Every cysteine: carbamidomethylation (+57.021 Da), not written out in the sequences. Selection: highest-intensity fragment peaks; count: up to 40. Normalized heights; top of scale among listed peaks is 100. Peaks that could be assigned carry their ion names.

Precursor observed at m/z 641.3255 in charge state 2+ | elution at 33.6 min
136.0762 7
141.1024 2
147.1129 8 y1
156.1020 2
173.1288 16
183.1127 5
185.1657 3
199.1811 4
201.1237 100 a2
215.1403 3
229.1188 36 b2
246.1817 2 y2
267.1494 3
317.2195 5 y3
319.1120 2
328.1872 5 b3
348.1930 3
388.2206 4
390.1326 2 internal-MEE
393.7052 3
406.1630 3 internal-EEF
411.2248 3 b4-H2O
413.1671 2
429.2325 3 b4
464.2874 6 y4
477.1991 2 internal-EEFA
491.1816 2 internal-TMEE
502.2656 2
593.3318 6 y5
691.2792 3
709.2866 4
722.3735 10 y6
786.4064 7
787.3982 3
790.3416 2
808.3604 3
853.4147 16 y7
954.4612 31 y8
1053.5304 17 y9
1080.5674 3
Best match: DIVTMEEFAVK
Confidence: 0.99
Monoisotopic mass: 1280.6322 Da
Precursor mass error: +3.3 ppm
Backbone bonds with an ion: 9 of 10
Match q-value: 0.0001
Precursor neutral mass: 1280.636 Da
Order not shown by the fragments: D1-I2

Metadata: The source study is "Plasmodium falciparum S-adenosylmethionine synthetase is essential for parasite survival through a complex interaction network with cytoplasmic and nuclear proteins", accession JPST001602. Experimental condition: organism: Plasmodium falciparum; strain: NF54; extract: streptavidin pull-down of biotinylated proteins; method: nanoLC-MS/MS Orbitrap Exploris 480 DDA positive mode. Proteins were subjected to digestion with trypsin. The technique used to fragment the peptides was HCD.